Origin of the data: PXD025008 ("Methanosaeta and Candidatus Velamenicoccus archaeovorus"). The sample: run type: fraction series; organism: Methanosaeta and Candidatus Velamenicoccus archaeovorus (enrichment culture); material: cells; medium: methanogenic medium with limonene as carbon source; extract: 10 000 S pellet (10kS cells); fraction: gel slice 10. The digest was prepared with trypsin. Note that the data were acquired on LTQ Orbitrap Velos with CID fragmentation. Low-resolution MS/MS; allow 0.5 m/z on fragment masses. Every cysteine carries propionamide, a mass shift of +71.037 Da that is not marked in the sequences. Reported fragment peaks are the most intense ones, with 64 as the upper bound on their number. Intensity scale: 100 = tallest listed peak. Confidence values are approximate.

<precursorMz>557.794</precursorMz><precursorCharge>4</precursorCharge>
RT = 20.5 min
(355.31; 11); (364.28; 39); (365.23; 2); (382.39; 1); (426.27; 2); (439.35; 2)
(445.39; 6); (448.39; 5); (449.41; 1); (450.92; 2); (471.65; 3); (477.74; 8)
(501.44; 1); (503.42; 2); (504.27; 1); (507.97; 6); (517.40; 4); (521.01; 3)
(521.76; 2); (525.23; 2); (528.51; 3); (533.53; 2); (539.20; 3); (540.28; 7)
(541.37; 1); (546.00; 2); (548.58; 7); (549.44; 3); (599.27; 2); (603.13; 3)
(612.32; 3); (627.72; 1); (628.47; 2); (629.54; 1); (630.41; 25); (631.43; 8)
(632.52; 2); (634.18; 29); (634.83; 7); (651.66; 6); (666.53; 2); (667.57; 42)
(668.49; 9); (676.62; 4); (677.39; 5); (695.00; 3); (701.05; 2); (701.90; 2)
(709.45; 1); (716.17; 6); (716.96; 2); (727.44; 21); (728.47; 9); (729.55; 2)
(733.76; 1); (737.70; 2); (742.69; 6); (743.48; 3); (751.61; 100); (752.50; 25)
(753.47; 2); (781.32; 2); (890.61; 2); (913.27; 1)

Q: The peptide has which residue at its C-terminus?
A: K (lysine).

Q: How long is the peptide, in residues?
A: 20 amino acid residues.

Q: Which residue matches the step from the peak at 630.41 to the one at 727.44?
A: The spacing comes out at 97.03. That corresponds to proline (P), residue mass 97.05.

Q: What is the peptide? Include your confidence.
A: AEKPLETQAHVEPAPPEKEK
ID confidence: 99%

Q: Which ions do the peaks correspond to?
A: 364.28 is y6++, 477.74 is b13+++, 630.41 is y5, 631.43 is y5 iso1, 634.18 is y17+++, 667.57 is b12++, 727.44 is y6, 728.47 is y6 iso1, 751.61 is b14++